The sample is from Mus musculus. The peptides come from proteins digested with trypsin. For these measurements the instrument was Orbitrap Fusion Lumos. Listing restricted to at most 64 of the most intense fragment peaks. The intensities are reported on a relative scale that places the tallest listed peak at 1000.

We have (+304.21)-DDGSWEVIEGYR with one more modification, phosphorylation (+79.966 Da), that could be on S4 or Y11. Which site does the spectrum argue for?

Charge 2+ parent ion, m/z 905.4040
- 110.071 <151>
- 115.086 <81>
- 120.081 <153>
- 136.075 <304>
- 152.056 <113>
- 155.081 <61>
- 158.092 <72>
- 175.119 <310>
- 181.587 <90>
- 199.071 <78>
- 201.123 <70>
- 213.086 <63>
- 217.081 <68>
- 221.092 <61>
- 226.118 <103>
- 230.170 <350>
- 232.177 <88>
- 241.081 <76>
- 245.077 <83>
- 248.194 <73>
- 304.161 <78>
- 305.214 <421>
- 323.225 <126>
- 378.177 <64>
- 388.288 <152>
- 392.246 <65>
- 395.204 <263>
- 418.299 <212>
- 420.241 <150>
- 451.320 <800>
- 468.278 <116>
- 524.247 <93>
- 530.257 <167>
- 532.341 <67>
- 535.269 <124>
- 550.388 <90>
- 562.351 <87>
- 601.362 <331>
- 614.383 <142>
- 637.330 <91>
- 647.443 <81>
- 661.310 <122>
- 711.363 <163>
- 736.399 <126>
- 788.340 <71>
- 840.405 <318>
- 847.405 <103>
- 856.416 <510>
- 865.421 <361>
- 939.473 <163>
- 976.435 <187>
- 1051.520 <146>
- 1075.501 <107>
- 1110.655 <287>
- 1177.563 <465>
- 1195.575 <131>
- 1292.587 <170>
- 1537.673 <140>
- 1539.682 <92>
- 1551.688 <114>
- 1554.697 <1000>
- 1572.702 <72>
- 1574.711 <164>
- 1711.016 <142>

Answer: S4 ((+304.21)-DDGS(+79.97)WEVIEGYR). Ion(s) y(3) at 395.204, y(6) at 736.399 and y(8) at 1051.520: match for S4, no match for Y11.

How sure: 99%
Interpreted peaks: 856.416 is precursor-H3PO4²⁺, 1177.563 is y(10)-H3PO4, 305.214 is tag ion, 175.119 is y(1), 136.075 is Y immonium, 395.204 is y(3), 976.435 is b(6)-H3PO4, 1292.587 is y(11)-H3PO4, 420.241 is b(1), 1051.520 is y(8), 736.399 is y(6), 535.269 is b(2), 661.310 is b(4)-H3PO4, 1075.501 is b(7)-H3PO4, 524.247 is y(4), 637.330 is y(5), 158.092 is y(1)-NH3, 392.246 is a(1), 378.177 is y(3)-NH3